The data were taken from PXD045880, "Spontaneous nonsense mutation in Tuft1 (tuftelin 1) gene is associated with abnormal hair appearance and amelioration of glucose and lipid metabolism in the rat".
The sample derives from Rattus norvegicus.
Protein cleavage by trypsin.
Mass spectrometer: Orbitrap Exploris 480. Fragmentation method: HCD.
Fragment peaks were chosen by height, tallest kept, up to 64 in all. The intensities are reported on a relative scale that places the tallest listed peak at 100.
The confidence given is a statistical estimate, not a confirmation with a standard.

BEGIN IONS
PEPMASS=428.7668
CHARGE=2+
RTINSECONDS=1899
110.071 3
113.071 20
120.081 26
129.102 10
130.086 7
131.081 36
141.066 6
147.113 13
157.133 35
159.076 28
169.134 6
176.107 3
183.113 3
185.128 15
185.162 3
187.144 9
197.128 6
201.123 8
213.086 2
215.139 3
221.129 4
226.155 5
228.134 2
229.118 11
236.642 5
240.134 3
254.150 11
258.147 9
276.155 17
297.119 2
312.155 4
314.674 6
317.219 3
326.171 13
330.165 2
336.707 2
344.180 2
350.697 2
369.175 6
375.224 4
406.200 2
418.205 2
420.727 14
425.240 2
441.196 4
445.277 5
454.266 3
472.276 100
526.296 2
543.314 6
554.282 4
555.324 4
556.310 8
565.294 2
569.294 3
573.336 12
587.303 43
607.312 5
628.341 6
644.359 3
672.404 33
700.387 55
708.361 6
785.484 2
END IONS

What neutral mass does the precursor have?
First m/z − 1.00728, then × 2: 855.519 Da.

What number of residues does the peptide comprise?
Residue count: 8.

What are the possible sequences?
ALVQQGLK
Assignment confidence: high, 99%
Next best: -

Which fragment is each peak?
y1-18 (129.10) | y1-17 (130.09) | y1 (147.11) | a2 (157.13) | b2 (185.13) | y3 (317.22) | y6^2 (336.71) | y4 (445.28) | y5-17 (556.31) | y5 (573.34) | y6 (672.40) | y7 (785.48)
Apparently also in the isolation window: GTLDPVEK [z=2] - b2 (159.08) | y2 (276.16) | y3 (375.22) | y4 (472.28) | y5 (587.30) | y6 (700.39)